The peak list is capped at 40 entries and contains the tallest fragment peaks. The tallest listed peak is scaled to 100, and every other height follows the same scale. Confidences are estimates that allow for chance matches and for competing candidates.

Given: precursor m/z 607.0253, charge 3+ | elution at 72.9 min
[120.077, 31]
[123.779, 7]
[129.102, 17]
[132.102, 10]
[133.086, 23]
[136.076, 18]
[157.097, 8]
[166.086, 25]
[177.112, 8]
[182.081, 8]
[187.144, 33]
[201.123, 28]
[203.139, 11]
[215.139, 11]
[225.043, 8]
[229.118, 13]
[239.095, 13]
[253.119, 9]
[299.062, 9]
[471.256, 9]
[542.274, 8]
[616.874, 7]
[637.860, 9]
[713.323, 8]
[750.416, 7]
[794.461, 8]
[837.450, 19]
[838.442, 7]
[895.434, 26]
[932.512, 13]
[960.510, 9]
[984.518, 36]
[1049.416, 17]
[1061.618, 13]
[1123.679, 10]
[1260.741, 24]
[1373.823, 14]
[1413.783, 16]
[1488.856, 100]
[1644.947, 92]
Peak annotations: b2+ +TL = 215.139, b4+ +QQ = 471.256, b10+ = 1123.679, b11+ +H = 1260.741, b12+ +L = 1373.823, b13+ +D = 1488.856, b14++ +V = 794.461, b15+ +G = 1644.947, y2-H2O+ = 157.097, a2+ = 187.144, internal LD-CO = 201.123, internal LD = 229.118
Plausible peptides:
#1 TLQQLKALLNHLDVGVG: 99%
Molecular formula: C81H139N23O24; Precursor mass error: +9.7 ppm; Backbone bonds with an ion: 8 of 16; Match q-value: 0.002; Protein's organism: Homo sapiens; Observed mass: 1818.054 Da

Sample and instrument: The sample originates from Homo sapiens. Sample conditions: strain: C1R.B*35:01; material: B-lymphoblastoid cells; genotype: transfected with HLA-B*35:01; treatment: uninfected; extract: HLA class I peptides immunopurified with W6/32 antibody; fraction: pool 8. The peptides were analyzed without enzymatic digestion. The spectra were recorded on Q Exactive.